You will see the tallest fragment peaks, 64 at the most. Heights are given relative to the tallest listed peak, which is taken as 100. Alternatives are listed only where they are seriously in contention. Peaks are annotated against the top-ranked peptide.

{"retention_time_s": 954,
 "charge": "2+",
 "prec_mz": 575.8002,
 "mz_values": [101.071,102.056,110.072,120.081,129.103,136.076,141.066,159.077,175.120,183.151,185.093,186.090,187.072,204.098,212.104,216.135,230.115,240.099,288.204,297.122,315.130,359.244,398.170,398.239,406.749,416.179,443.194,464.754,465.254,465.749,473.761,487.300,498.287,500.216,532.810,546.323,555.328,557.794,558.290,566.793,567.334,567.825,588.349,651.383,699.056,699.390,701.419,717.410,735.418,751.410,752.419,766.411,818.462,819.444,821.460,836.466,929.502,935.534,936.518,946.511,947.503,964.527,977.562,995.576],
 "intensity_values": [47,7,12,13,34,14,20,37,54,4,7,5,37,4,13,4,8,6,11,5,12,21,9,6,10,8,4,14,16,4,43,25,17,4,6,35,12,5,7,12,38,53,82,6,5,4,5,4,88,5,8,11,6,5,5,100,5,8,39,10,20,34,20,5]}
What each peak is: 175.12 y1 +R; 288.20 y2 +I; 359.24 y3 +A; 487.30 y4 +Q; 588.35 y5 +T; 735.42 y6 +F; 836.47 y7 +T; 964.53 y8 +Q; 187.07 b2 +GE; 315.13 b3 +Q; 416.18 b4 +T; 717.41 y6-18; 818.46 y7-18; 819.44 y7-17; 946.51 y8-18; 947.50 y8-17; 473.76 y8-18^2+; 297.12 b3-18; 398.17 b4-18; 159.08 a2; 566.79 precursor-18^2+; 212.10 internal QT-18; 230.12 internal QT; 101.07 Imm-Q; 102.06 Imm-E; 120.08 Imm-F
First choice: GEQTFTQAIR - very high
Modifications: none
Formula: C49H79N15O17
Monoisotopic mass: 1149.5778 Da
Explained intensity: 60%
Cleavages seen: 8 of 9
Source protein: Nitrate reductase (DEACI_2562, A0A8S0WZB7)
Residues: 656-665
Measured neutral mass: 1149.586 Da

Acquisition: Source organism: Acididesulfobacillus acetoxydans. Conditions of this sample: strain: DSM 29876; material: cells; medium: anoxic basal medium with glycerol and yeast extract; time: mid-exponential phase; treatment: nitrate as electron acceptor (20 mM nitrate). The digesting enzyme was trypsin. The fragmentation method was HCD, and the measurements were made on Orbitrap Exploris 480.